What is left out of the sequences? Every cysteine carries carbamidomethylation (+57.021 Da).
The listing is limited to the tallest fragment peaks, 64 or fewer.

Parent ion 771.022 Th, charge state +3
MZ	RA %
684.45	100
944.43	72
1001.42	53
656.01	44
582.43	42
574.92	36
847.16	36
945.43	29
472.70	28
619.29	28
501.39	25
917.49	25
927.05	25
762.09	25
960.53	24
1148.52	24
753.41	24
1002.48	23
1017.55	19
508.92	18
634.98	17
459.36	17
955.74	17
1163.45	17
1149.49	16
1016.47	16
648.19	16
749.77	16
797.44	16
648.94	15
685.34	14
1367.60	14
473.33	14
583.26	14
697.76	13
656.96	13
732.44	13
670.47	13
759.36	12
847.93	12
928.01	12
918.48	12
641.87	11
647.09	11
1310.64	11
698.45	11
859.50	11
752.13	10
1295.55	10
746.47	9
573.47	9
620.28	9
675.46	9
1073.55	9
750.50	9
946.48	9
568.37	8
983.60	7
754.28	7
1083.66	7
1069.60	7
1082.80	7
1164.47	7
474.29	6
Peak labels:
619.29  y6
732.44  y7
944.43  y9
472.70  y9^2+
1001.42  y10
501.39  y10^2+
1148.52  y11
574.92  y11^2+
1295.55  y12
648.19  y12^2+
697.76  y13^2+
917.49  b8
1016.47  b9
508.92  b9^2+
1163.45  b10
582.43  b10^2+
1310.64  b11
656.01  b11^2+
1367.60  b12
684.45  b12^2+
847.16  b15^2+
927.05  b16^2+
955.74  b17^2+
1082.80  b20^2+
573.47  b10-H2O^2+
675.46  b12-H2O^2+
459.36  b8^2+ or y5
620.28  y6 isotope
918.48  b8 isotope
945.43  y9 isotope
1149.49  y11 isotope
1164.47  b10 isotope
Interpretation: LHGDSPYFVM(ox)FGPDICGPGTK
Certainty: very high, 99%
Modifications: oxidation on M10 | Elemental formula: C104H151N25O31S2 | Calculated mass: 2310.0449 Da | Backbone bonds with an ion: 10 of 20 | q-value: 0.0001

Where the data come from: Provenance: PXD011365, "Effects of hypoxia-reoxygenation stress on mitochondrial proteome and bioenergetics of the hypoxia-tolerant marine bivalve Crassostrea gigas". Material from Magallana gigas was analysed. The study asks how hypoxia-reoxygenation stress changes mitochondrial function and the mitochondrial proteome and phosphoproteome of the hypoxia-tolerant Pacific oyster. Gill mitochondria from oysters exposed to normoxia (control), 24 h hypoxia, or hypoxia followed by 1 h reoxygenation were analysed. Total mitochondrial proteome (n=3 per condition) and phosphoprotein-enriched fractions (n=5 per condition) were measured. The sample: material: gill mitochondria; extract: phosphoprotein-enriched mitochondrial proteins. Protein digestion was performed with trypsin. Precursors were fragmented using CID. Fragment masses are of low resolution, good to about 0.5 m/z.